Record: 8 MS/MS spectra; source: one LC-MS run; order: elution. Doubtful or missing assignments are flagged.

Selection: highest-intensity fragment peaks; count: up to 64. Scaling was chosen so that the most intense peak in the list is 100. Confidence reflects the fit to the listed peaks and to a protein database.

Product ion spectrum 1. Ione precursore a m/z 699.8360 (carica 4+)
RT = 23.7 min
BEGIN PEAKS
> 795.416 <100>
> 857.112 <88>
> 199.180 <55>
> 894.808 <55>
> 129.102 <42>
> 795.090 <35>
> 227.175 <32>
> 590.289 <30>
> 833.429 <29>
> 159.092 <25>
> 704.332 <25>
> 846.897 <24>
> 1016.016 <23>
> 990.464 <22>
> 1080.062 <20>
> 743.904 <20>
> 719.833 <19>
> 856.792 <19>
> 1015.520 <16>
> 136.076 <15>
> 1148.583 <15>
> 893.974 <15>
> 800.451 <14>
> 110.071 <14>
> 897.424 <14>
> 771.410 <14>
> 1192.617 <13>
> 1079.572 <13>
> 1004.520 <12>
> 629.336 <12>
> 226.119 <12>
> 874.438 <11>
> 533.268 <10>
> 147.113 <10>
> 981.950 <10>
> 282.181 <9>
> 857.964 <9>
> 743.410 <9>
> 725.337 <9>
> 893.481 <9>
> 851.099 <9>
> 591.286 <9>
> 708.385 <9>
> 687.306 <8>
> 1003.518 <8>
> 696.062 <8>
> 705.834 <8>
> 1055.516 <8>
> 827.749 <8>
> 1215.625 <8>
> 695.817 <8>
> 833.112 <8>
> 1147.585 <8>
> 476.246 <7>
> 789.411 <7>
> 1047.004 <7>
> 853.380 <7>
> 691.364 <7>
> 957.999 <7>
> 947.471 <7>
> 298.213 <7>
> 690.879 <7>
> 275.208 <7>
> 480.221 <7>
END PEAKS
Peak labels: 110.071 imm(H), 129.102 y1-18, 136.076 imm(Y), 147.113 y1, 159.092 imm(W), 476.246 y6, 533.268 y7, 590.289 y8, 687.306 y9-17, 704.332 y9, 725.337 b13^2, 853.380 b15-17^2, 874.438 y11, 981.950 b18-17^2, 990.464 b18^2, 1047.004 b19^2
Leading candidate: WGGSEKGHVNYPHWSTVGLNGGGGGTGK, probability 0.90
Calculated monoisotopic mass: 2795.3164 Da
Precursor error: -0.5 ppm
Matched intensity: 23%
Precursor neutral mass: 2795.315 Da

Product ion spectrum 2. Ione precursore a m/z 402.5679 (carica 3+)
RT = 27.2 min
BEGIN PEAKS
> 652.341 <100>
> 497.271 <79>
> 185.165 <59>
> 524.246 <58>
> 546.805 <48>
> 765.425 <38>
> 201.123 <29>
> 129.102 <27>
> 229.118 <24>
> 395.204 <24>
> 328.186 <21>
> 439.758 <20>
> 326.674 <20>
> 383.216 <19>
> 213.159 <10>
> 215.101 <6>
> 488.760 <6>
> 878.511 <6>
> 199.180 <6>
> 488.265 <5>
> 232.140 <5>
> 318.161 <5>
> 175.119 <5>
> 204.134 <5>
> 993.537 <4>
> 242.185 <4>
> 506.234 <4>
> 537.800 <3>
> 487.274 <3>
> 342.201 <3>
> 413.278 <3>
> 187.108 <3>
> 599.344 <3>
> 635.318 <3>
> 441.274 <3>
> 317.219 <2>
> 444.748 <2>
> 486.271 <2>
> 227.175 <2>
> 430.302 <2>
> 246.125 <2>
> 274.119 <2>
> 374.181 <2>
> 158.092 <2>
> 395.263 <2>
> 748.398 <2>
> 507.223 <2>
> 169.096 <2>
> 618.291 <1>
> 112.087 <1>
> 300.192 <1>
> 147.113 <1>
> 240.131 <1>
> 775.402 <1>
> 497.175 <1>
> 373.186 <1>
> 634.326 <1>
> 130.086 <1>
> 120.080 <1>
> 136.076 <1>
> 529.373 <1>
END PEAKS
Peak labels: 112.087 imm(R-17), 136.076 imm(Y), 158.092 y1-17, 175.119 y1, 185.165 a2, 187.108 int. VD-28, 199.180 int. LI-28, 201.123 int. DL-28, 213.159 b2, 215.101 int. VD, 227.175 int. LI, 229.118 int. DL, 232.140 y2, 242.185 int. IK, 300.192 a3, 318.161 y5-17^2, 326.674 y5^2, 328.186 b3, 342.201 int. DLI, 383.216 y6^2, 395.204 y3, 413.278 a4, 439.758 y7^2, 441.274 b4, 488.265 y8-18^2, 488.760 y8-17^2, 497.271 y8^2, 506.234 y4-18, 507.223 y4-17, 524.246 y4, 537.800 y9-18^2, 546.805 y9^2, 634.326 y5-18, 635.318 y5-17, 652.341 y5, 748.398 y6-17, 765.425 y6, 878.511 y7, 993.537 y8
Leading candidate: LVDLIKEYGR, probability 0.99
Calculated monoisotopic mass: 1204.6816 Da
Precursor error: +0.2 ppm
Matched intensity: 91%
Precursor neutral mass: 1204.682 Da

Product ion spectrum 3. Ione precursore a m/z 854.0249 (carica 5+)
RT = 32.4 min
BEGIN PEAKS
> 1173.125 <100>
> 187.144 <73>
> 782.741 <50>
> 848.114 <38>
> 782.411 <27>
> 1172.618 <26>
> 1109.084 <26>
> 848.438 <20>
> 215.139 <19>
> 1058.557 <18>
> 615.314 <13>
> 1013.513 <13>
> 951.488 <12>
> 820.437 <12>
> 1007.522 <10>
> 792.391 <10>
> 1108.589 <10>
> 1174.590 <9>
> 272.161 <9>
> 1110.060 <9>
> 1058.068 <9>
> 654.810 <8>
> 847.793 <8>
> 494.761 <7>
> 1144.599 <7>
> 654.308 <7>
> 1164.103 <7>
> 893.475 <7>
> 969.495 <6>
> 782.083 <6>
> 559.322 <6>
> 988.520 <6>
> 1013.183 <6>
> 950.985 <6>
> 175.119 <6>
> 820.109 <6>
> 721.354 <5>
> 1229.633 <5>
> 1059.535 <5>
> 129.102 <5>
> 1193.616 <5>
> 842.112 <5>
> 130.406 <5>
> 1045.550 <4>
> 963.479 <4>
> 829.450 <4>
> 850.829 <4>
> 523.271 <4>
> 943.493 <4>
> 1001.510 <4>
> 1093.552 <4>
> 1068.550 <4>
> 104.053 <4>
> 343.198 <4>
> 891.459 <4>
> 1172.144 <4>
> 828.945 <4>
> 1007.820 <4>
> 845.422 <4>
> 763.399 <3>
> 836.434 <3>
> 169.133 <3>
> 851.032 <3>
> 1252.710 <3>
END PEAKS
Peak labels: 104.053 imm(M), 129.102 y1-18, 494.761 y9^2, 523.271 y10^2, 615.314 y12^2, 721.354 y6, 782.741 b20^3, 792.391 y7, 891.459 y8, 969.495 b25^3, 988.520 y9, 1045.550 y10, 1059.535 b18-18^2, 1068.550 b18^2, 1093.552 b29^3, 1229.633 y12
Leading candidate: LSDEDRAWLEEHKEVIGKPIAEWSSMPSGPVAEEMKGK, probability 0.60 or something else, probability 0.40
Precursor neutral mass: 4265.088 Da

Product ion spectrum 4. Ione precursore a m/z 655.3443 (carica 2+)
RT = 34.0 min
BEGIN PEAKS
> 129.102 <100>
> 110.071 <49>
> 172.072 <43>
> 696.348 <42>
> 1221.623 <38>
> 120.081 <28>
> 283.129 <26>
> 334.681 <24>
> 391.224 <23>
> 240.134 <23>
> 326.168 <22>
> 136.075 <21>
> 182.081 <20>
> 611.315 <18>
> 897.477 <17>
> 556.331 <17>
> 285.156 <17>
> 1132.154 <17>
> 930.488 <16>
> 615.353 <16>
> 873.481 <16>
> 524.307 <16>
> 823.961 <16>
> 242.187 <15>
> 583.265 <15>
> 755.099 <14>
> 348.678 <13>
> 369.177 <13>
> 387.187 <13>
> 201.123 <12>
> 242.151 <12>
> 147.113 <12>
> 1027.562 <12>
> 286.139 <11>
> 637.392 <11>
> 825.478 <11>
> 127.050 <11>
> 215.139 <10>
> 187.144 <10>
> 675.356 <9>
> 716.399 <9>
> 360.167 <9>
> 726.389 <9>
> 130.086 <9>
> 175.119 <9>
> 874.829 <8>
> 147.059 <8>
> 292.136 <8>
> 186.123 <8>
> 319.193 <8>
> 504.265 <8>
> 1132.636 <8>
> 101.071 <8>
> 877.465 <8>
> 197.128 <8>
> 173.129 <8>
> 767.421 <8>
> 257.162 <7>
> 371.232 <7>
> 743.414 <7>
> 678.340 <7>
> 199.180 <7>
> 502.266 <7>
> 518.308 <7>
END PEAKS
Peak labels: 101.071 imm(Q), 136.075 imm(Y), 172.072 b2, 182.081 y1, 257.162 a3, 283.129 y2, 285.156 b3, 502.266 int. MELK, 504.265 y8-18^2, 524.307 y4, 637.392 y5, 897.477 y7, 1027.562 b9
Leading candidate: GNIQMELKITY, probability 0.99
Calculated monoisotopic mass: 1308.6748 Da
Precursor error: -0.6 ppm
Matched intensity: 21%
Precursor neutral mass: 1308.674 Da

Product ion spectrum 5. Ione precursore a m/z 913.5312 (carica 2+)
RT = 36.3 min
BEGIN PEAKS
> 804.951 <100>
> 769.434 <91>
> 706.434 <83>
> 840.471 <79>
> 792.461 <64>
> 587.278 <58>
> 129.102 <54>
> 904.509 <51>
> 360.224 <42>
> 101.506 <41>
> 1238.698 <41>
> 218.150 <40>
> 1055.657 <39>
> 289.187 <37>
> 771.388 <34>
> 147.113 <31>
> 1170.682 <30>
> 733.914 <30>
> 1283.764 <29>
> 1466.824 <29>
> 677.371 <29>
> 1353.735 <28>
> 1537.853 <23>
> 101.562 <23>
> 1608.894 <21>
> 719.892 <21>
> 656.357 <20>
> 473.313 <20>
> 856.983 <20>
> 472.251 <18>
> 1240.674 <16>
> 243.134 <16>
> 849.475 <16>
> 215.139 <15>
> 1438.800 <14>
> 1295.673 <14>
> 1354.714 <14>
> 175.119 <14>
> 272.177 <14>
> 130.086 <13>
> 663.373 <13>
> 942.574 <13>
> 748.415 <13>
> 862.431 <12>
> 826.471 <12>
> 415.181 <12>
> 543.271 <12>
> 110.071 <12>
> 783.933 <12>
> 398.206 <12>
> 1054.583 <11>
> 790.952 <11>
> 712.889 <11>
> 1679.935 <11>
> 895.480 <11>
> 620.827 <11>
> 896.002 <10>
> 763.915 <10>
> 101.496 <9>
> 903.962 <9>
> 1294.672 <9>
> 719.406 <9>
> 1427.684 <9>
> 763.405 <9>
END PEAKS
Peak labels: 129.102 y1-18, 130.086 y1-17, 147.113 y1, 215.139 a2, 218.150 y2, 243.134 b2, 289.187 y3, 360.224 y4, 415.181 b4, 473.313 y5, 543.271 b5, 620.827 b11^2, 656.357 b6, 677.371 b12^2, 706.434 y13^2, 733.914 b13^2, 769.434 b14^2, 771.388 b7, 792.461 y15^2, 804.951 b15^2, 840.471 b16^2, 856.983 y16^2, 904.509 precursor-18^2, 942.574 y9, 1055.657 y10, 1170.682 y11, 1283.764 y12, 1353.735 b12, 1466.824 b13, 1537.853 b14, 1608.894 b15, 1679.935 b16
Leading candidate: IEGDKLDLAREILAAAK, probability 0.90
Calculated monoisotopic mass: 1825.0309 Da
Precursor error: +9.3 ppm
Matched intensity: 69%
Precursor neutral mass: 1825.048 Da

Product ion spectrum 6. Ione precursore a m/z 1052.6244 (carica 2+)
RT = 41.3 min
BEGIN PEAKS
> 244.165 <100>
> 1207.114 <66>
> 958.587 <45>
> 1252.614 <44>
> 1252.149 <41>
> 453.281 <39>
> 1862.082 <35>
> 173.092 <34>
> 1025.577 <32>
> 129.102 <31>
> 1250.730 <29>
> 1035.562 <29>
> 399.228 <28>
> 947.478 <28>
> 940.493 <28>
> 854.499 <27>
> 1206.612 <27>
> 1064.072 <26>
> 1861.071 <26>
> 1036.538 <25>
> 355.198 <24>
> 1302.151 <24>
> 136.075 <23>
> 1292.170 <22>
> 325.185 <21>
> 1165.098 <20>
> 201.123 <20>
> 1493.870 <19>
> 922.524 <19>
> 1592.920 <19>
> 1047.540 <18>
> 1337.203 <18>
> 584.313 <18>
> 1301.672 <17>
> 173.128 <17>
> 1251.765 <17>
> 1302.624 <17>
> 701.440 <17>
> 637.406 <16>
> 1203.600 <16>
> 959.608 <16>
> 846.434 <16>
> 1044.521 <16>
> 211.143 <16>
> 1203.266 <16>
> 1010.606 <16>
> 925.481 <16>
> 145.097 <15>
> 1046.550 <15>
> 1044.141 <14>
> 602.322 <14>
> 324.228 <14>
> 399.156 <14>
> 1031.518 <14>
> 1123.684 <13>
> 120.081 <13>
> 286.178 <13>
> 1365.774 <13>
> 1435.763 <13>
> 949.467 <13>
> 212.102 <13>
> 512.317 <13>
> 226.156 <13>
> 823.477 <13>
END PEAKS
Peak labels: 129.102 y1-18, 226.156 y2-18, 244.165 y2, 324.228 int. PLI, 355.198 y3-18, 399.228 b4, 512.317 b5, 854.499 y8, 922.524 b17-17^2, 958.587 y17^2, 1010.606 y9, 1123.684 y10, 1250.730 b11, 1493.870 y13, 1592.920 y14, 1861.071 b17, 1862.082 b17 M+1
Leading candidate: STPLIVEQIIRPTGLLEPK, probability 0.90
Calculated monoisotopic mass: 2103.2303 Da
Precursor error: +1.9 ppm
Matched intensity: 32%
Precursor neutral mass: 2103.234 Da
Another precursor seems to contribute: TALTDAGLPDIGEHLVGQTAFVTGASDVAGAAK, 3+, precursor 1051.87. Ions: 173.092 b2, 286.178 b3, 846.434 y10, 947.478 y11, 1046.550 y12

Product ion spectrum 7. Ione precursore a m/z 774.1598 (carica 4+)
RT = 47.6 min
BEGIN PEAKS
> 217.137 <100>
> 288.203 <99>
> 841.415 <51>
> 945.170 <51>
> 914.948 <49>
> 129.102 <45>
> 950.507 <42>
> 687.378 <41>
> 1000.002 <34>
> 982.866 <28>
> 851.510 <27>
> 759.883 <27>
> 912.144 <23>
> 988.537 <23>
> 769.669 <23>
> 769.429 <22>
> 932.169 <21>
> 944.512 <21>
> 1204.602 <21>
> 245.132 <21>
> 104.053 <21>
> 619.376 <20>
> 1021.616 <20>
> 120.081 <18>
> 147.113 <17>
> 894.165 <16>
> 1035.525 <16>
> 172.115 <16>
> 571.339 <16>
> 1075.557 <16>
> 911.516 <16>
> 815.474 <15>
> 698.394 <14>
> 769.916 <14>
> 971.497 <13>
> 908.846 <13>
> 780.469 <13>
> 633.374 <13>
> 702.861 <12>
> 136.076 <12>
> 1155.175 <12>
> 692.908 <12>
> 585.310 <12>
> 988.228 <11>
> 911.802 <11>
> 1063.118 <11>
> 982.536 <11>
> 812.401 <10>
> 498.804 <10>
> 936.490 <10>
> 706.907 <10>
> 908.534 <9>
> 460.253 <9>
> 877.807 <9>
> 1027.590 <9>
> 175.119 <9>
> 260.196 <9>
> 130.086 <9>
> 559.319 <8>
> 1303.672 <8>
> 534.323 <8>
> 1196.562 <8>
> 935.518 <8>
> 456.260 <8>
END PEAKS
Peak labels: 104.053 imm(M), 120.081 imm(F), 136.076 imm(Y), 175.119 y1, 217.137 a2, 245.132 b2, 288.203 y2, 456.260 b8^2, 460.253 y4, 559.319 y5, 571.339 b5, 633.374 b12^2, 687.378 y7, 698.394 b13-17^2, 702.861 y13^2, 706.907 b13^2, 759.883 y14^2, 815.474 y8, 841.415 y15^2, 911.516 b8, 914.948 y16^2, 944.512 y9, 950.507 y26^3, 971.497 y17^2, 1000.002 y18^2, 1035.525 y19^2, 1075.557 y10, 1204.602 y11, 1303.672 y12
Leading candidate: MIGLRPKDIAGLFYNTVEMEKGAVGDIR, probability 0.99
Calculated monoisotopic mass: 3092.6151 Da
Precursor error: -1.6 ppm
Matched intensity: 56%
Precursor neutral mass: 3092.610 Da

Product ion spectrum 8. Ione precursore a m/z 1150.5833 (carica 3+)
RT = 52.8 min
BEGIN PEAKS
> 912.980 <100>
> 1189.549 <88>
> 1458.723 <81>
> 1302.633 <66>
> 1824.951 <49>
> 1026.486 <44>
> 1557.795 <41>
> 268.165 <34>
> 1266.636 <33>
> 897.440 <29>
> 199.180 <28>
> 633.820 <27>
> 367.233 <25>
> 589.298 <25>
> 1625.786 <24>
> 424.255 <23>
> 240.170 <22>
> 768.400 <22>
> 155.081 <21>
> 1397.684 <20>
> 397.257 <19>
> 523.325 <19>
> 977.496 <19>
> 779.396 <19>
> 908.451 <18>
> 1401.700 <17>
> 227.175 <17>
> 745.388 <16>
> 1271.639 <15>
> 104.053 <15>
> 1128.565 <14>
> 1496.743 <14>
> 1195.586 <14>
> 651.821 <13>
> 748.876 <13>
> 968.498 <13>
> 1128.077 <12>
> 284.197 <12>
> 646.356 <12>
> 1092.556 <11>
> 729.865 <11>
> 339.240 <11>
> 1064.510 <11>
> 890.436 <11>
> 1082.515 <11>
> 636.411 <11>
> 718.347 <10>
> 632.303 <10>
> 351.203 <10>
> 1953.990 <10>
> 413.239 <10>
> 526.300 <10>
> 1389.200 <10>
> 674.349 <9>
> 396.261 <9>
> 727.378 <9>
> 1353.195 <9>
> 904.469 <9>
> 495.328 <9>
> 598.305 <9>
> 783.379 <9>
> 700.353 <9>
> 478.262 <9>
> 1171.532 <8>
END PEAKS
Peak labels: 104.053 imm(M), 155.081 int. PG, 199.180 a2, 227.175 b2, 268.165 int. PGI, 284.197 b3, 367.233 int. PGIV, 397.257 y3, 413.239 b4, 424.255 int. PGIVG, 523.325 int. PGIVGV, 526.300 y4, 646.356 a7, 651.821 y10^2, 674.349 b7, 727.378 b8-18, 729.865 y12^2, 745.388 b8, 768.400 y6, 779.396 y13^2, 890.436 b9-18, 897.440 y7, 904.469 y16-17^2, 908.451 b9, 912.980 y16^2, 968.498 y17-18^2, 977.496 y17^2, 1026.486 y8, 1064.510 b11-18, 1082.515 b11, 1092.556 y19^2, 1128.077 y20^2, 1171.532 y9-18, 1189.549 y9, 1266.636 b13, 1271.639 y23^2, 1302.633 y10, 1397.684 b14, 1401.700 y11, 1458.723 y12, 1496.743 b15, 1557.795 y13, 1625.786 b16, 1824.951 y16, 1953.990 y17
Leading candidate: LLGEGGFAYSSLAMVEPGIVGVLYEENQEHIK, probability 0.99
Calculated monoisotopic mass: 3448.7225 Da
Precursor error: +1.6 ppm
Matched intensity: 82%
Precursor neutral mass: 3448.728 Da

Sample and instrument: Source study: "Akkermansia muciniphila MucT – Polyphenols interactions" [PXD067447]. The sample material stems from Akkermansia muciniphila ATCC BAA-835. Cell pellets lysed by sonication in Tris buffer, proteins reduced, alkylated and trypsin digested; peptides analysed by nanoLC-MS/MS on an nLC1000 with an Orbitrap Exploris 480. Sample details: strain: MucT (ATCC BAA-835); material: cells; medium: basal medium; treatment: vehicle control; time: 21 h. The sample was digested using trypsin. Peptides were fragmented with HCD and the spectra were recorded on Orbitrap Exploris 480.